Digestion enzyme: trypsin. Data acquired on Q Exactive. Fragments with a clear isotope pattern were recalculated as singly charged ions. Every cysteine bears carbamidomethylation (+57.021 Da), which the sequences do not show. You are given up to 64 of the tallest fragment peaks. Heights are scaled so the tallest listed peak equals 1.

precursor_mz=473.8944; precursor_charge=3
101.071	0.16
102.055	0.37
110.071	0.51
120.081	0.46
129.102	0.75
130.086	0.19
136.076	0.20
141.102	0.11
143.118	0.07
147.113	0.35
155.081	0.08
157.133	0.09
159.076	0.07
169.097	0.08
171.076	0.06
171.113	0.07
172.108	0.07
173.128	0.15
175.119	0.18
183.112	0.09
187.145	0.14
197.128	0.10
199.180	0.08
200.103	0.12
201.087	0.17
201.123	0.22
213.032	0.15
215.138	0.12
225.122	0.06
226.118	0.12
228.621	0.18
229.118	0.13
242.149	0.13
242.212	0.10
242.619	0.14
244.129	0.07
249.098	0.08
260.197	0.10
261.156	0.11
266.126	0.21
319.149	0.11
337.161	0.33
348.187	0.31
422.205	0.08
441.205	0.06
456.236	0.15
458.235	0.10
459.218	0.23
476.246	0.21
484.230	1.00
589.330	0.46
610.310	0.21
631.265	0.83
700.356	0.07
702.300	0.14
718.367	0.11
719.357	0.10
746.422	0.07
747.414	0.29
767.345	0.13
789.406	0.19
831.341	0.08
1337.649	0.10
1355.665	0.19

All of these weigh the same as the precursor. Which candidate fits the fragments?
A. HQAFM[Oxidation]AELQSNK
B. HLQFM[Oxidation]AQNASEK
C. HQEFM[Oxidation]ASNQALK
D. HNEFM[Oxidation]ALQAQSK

A

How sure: almost certain, 99%
Fragment annotation: y1 +K 147.11, y2 +N 261.16, y3 +S 348.19, y4 +Q 476.25, y5 +L 589.33, y6 +E 718.37, y7 +A 789.41, b2 +HQ 266.13, b3 +A 337.16, b4 +F 484.23, b4++ 242.62, b5 +M[Oxidation] 631.27, b6 +A 702.30, b7 +E 831.34, y1-H2O 129.10, y1-NH3 130.09, y2-NH3 244.13, y4-H2O 458.24, y4-NH3 459.22, y6-H2O 700.36, b2-NH3 249.10, b3-H2O 319.15, b7-CH4SO 767.35, a4 456.24, int QA-CO 172.11, int QA 200.10, int AE 201.09, int LQ 242.15, imm. Q 101.07, imm. E 102.06, imm. H 110.07, imm. F 120.08